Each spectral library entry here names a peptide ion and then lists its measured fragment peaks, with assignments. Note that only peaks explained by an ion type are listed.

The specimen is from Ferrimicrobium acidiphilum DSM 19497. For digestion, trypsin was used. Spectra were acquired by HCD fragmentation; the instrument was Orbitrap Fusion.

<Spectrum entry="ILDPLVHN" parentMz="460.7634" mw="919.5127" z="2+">
<productMz>110.071 183.149 199.181 211.145 227.176 237.134 252.109 253.092 270.120 290.167 310.213 326.170 342.203 369.189 425.239 447.271 482.270 562.299 579.325 676.346 694.351 807.433</productMz>
<relInt>0.14 0.04 0.89 0.05 0.29 0.09 0.08 0.05 1.00 0.11 0.03 0.19 0.09 0.22 0.08 0.15 0.09 0.19 0.87 0.06 0.40 0.16</relInt>
<ion>"imm H" "int. PL-28" "a2" "int. PL" "b2" "int. VH" "y2-18" "y2-17" "y2" "y5^2+" "int. PLV" "int. LDP" "b3" "y3" "int. DPLV" "int. PLVH" "y4" "y5-17" "y5" "y6-18" "y6" "y7"</ion>
</Spectrum>
Posterior probability: 99%